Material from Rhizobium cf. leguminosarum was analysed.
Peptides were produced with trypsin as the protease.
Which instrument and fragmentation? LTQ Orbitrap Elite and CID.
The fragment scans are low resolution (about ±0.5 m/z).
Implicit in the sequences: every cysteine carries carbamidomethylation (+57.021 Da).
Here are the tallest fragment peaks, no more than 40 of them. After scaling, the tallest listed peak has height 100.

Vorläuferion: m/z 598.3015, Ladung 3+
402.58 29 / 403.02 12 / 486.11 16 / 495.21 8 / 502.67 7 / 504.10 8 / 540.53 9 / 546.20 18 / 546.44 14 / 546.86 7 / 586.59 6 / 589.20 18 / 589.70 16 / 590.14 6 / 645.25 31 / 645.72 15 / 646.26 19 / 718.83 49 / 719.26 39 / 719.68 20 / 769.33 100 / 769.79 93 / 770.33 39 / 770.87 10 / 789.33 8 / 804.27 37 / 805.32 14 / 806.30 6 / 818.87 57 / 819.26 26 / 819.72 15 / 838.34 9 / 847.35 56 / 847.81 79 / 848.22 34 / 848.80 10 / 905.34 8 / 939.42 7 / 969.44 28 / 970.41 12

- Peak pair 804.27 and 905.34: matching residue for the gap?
  The distance between the peaks is 101.07, which fits the residue mass of threonine (T), 101.05.

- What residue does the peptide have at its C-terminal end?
  Lysine, i.e. K.

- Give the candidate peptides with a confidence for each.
  VGVTFVADVTPYEHMK
Estimated probability: 99%
Other possibilities: none

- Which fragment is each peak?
  y13^2+ at 769.33, y15^2+ at 847.81, y14^2+ at 818.87, y12^2+ at 718.83, y6 at 804.27, y11^2+ at 645.25, y14^3+ at 546.44, y6 iso1 at 805.32, y6^2+ at 403.02, b8 at 789.33, b10^2+ at 495.21, y7 at 905.34, b5 at 504.10, y8^2+ at 502.67

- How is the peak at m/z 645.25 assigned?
  m/z 645.25 represents y11^2+, namely the last 11 residues (VADVTPYEHMK), charge 2+.

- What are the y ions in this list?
  y6, y7, y8, y11, y12, y13, y14 and y15.

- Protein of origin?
  Mannitol dehydrogenase (A4A59_28345, A0A154ICC8, Rhizobium leguminosarum), residues 279 to 294 (not unique: other genes encoding it, 11).

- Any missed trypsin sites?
  Count: 0.